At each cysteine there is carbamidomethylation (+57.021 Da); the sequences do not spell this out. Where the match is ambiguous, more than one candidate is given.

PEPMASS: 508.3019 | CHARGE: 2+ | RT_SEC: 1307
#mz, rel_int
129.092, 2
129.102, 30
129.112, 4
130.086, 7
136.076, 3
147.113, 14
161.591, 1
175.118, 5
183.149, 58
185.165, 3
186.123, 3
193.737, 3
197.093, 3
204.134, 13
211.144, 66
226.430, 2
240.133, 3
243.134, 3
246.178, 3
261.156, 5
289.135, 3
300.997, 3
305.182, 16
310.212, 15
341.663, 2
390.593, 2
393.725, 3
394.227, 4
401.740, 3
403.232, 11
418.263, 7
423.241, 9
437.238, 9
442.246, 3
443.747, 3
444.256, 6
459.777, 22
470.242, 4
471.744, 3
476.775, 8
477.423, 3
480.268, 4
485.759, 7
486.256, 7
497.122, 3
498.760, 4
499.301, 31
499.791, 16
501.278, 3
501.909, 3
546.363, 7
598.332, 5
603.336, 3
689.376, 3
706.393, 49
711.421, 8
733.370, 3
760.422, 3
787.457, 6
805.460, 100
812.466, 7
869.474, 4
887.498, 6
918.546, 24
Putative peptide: PLVCKITGK
Confidence in the match: almost certain
Alternatives: none found
Mass error: -0.3 ppm
Bond coverage: 8 of 8
Marked peaks: y1 = 147.11, y2 = 204.13, y3 = 305.18, y4 = 418.26, y5 = 546.36, y6 = 706.39, y7 = 805.46, y7++ = 403.23, y8 = 918.55, y8++ = 459.78, b2 = 211.14, b3 = 310.21, b4 = 470.24, b5 = 598.33, b6 = 711.42, b7 = 812.47, y1-H2O = 129.10, y1-NH3 = 130.09, y2-H2O = 186.12, y7-H2O = 787.46, y7-H2O++ = 394.23, a2 = 183.15, a4 = 442.25, p-H2O++ = 499.30, p-NH3++ = 499.79, int CK = 289.14

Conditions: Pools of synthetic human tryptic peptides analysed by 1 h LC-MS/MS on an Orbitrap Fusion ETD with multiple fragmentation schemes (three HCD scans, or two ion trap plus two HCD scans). The sample: run type: standard. The peptide ions were fragmented by HCD. The sample consists of synthetic peptides.